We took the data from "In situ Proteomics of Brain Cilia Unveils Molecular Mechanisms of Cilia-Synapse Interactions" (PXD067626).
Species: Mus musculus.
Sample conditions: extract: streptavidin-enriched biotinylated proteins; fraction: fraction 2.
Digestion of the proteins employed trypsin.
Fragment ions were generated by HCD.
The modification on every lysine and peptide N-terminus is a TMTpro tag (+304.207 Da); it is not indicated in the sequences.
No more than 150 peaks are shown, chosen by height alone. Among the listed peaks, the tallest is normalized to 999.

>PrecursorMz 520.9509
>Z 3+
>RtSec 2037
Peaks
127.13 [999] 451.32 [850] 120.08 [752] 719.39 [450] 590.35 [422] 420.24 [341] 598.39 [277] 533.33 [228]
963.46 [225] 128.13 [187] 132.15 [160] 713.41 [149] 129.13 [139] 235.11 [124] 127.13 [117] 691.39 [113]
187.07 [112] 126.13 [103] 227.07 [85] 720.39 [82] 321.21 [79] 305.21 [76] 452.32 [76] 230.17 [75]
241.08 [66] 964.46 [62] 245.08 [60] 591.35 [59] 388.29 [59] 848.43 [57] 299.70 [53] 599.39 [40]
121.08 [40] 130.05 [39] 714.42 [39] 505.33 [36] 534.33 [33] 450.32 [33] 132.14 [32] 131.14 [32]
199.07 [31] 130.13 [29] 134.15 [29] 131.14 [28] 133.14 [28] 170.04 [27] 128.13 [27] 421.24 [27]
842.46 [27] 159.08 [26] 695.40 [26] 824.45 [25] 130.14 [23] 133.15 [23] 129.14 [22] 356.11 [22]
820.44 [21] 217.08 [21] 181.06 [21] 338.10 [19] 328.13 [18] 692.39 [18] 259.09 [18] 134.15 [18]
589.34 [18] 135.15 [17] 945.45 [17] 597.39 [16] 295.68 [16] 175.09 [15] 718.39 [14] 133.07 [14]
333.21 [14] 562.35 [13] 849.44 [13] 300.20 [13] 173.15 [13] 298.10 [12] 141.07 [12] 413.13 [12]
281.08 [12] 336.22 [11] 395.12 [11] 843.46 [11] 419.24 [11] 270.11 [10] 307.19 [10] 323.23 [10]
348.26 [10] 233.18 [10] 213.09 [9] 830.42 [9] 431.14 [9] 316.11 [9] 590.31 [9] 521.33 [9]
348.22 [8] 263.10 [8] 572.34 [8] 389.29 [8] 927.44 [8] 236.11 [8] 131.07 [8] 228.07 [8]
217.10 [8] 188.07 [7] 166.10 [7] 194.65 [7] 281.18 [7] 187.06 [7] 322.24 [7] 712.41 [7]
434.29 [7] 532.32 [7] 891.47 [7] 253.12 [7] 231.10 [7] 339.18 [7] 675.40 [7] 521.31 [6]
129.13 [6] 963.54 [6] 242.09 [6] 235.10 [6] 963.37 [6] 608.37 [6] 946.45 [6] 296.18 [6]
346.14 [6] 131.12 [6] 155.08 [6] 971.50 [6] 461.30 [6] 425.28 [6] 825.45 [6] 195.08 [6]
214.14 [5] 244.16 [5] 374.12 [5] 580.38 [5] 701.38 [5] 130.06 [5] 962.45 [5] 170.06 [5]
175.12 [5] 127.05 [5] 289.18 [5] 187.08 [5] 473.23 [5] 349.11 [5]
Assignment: DLGEEN[+0.9840]FK
Certainty: 0.99
PTMs: deamidation on N6; Theoretical neutral mass: 1559.8328 Da; Explained intensity: 89%; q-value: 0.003; Source protein: Albumin (ALB, P02768); Residues: 37-44; Organism: Homo sapiens; Order not shown by the fragments: none
Annotated peaks: 120.08 (Imm-F); 121.08 (Imm-F isotope); 126.13 (tag reporter); 127.13 (tag reporter); 127.13 (tag reporter); 128.13 (tag reporter); 128.13 (tag reporter); 129.13 (tag reporter); 129.13 (tag reporter); 129.14 (tag reporter); 130.13 (tag reporter); 130.14 (tag reporter); 131.14 (tag reporter); 131.14 (tag reporter); 132.14 (tag reporter); 132.15 (tag reporter); 133.14 (tag reporter); 133.15 (tag reporter); 134.15 (tag reporter); 134.15 (tag reporter); 135.15 (tag reporter); 159.08 (internal-GE-CO); 187.07 (internal-GE); 188.07 (internal-GE isotope); 217.08 (internal-EN[+0.9840]-CO); 227.07 (internal-EN[+0.9840]-H2O); 228.07 (internal-EN[+0.9840]-H2O isotope); 231.10 (internal-EE-CO); 235.11 (internal-N[+0.9840]F-CO); 236.11 (internal-N[+0.9840]F-CO isotope); 241.08 (internal-EE-H2O); 242.09 (internal-EE-H2O isotope); 245.08 (internal-EN[+0.9840]); 259.09 (internal-EE); 263.10 (internal-N[+0.9840]F); 298.10 (internal-GEE-H2O); 299.70 (y2++); 300.20 (y2++ isotope); 305.21 (intact tag); 316.11 (internal-GEE); 356.11 (internal-EEN[+0.9840]-H2O); 374.12 (internal-EEN[+0.9840]); 420.24 (b1); 421.24 (b1 isotope); 431.14 (internal-GEEN[+0.9840]); 434.29 (y1-NH3); 451.32 (y1); 452.32 (y1 isotope); 505.33 (a2); 533.33 (b2); 534.33 (b2 isotope); 562.35 (a3); 572.34 (b3-H2O); 580.38 (y2-H2O); 590.35 (b3); 591.35 (b3 isotope); 598.39 (y2); 599.39 (y2 isotope); 691.39 (a4); 692.39 (a4 isotope); 695.40 (y3-H2O); 701.38 (b4-H2O); 713.41 (y3); 714.42 (y3 isotope); 719.39 (b4); 720.39 (b4 isotope); 820.44 (a5); 824.45 (y4-H2O); 825.45 (y4-H2O isotope); 830.42 (b5-H2O); 842.46 (y4); 843.46 (y4 isotope); 848.43 (b5); 849.44 (b5 isotope); 945.45 (b6-H2O); 946.45 (b6-H2O isotope); 963.46 (b6); 964.46 (b6 isotope); 971.50 (y5)